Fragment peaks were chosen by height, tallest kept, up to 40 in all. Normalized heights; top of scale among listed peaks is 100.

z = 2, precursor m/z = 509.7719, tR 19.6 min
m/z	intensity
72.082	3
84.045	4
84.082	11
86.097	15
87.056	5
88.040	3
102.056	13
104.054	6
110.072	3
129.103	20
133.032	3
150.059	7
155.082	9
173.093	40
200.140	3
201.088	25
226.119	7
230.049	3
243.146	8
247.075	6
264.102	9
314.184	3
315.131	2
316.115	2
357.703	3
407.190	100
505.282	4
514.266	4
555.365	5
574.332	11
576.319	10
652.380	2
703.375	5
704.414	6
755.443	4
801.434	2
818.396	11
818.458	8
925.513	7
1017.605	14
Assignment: AENKAKINM (prob. 99%)
Modifications: none
Elemental formula: C42H75N13O14S
Precursor error: +1.5 ppm
Share of listed intensity explained: 46%
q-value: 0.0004
Protein: G2/mitotic-specific cyclin-B1 (CCNB1, P14635)
Location: 13-21
Residues whose order the peaks leave open: A1-E2, K6-I7
Interpreted peaks: {"84.045": "E-H2O immonium", "84.082": "K-NH3 immonium", "86.097": "L/I immonium", "87.056": "N immonium", "102.056": "E immonium", "104.054": "M immonium", "150.059": "y1", "173.093": "a2", "201.088": "b2", "247.075": "y2-NH3", "264.102": "y2", "314.184": "int. NKA", "315.131": "b3", "505.282": "y4", "514.266": "b5", "576.319": "y5", "704.414": "y6", "755.443": "b7", "801.434": "y7-NH3", "818.458": "y7"}

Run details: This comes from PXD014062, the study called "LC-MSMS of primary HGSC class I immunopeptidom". Organism(s): Homo sapiens. Recorded for this sample: material: ovarian tumor tissue; clinical group: high-grade serous ovarian carcinoma; extract: MHC class I immunoprecipitated peptides (W6/32). The peptides were measured without protease digestion. Data were collected on Q Exactive HF.